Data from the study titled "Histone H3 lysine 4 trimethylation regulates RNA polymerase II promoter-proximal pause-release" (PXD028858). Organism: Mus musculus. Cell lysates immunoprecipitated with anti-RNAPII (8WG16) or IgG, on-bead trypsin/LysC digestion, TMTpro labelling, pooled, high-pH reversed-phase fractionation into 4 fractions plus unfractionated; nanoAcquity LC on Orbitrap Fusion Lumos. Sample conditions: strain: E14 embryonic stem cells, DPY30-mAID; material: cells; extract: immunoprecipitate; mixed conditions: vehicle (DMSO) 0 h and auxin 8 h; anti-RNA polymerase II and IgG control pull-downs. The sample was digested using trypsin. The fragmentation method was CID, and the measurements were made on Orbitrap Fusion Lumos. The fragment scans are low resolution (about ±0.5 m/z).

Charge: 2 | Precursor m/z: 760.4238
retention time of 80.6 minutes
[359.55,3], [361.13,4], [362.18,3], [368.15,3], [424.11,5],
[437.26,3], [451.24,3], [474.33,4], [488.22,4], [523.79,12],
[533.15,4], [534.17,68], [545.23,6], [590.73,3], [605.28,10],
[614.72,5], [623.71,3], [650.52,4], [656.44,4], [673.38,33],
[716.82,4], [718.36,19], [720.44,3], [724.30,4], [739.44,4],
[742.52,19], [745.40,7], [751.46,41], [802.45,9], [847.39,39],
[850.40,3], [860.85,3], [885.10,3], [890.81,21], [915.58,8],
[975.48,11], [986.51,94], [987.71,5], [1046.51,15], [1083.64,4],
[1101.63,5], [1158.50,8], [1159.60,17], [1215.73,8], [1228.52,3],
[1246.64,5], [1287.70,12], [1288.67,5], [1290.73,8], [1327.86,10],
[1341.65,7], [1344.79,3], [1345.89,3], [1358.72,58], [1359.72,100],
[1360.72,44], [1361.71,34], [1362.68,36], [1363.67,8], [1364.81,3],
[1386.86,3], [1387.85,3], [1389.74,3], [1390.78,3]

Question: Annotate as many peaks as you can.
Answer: 361.13: y3+, 362.18: b1+, 474.33: y4+, 534.17: b3+, 545.23: y5+, 605.28: b4+, 673.38: y6+, 718.36: b5+, 751.46: prec-H2O++, 802.45: y7+, 847.39: b6+, 915.58: y8+, 975.48: b7+, 986.51: y9+, 1046.51: b8+, 1083.64: y10-H2O+, 1101.63: y10+, 1158.50: y11+, 1159.60: b9+, 1228.52: b10-H2O+, 1246.64: b10+

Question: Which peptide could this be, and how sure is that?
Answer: [+304.2071]-GGDALEQALSVR (0.99)

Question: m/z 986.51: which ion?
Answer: m/z 986.51 is due to y9+, that is, the last 9 residues (ALEQALSVR), charge 1+.

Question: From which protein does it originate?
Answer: RNA polymerase II subunit A C-terminal domain phosphatase (Ctdp1, Q7TSG2), residues 350 to 361.

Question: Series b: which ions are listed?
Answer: b1, b3, b4, b5, b6, b7, b8, b9 and b10.